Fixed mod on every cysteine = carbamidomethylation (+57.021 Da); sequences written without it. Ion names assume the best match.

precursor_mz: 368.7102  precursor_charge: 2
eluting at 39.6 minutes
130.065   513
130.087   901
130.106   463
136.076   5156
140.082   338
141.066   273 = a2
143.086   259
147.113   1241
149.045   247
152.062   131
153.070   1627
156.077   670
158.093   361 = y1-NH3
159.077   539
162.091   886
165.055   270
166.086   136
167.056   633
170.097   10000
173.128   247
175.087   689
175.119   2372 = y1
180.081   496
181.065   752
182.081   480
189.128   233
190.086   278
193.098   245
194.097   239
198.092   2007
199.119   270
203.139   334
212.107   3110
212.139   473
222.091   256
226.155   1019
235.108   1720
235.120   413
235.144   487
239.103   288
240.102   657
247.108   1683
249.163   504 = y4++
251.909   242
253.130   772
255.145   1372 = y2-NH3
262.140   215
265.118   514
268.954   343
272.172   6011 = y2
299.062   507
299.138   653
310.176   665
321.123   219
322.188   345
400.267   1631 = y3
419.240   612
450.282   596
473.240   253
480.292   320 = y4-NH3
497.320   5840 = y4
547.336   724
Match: [-17.0265]-QGAPKPR
Reliability: very high, 98%
Other candidates: -
Modified residues: cyclisation to pyroglutamate on the N-terminus | Formula: C32H53N11O9 | Precursor mass error: +4.2 ppm | Matched intensity: 28% | Backbone bonds with an ion: 4 of 6 | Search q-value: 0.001 | Protein: Pre-mRNA-splicing factor SYF1 (XAB2, A0A3Q2LME0) | Protein positions: 46-52 | Order not shown by the fragments: Q1-A3

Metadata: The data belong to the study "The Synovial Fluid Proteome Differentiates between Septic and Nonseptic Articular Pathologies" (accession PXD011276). The sample was obtained from Equus caballus. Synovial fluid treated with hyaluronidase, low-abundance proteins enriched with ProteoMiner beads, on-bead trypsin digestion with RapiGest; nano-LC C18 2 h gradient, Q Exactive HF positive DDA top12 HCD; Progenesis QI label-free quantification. Recorded for this sample: material: synovial fluid; health: healthy; collection: post mortem, abattoir; extract: ProteoMiner low-abundance protein enrichment, on-bead tryptic digest. The digest was prepared with trypsin.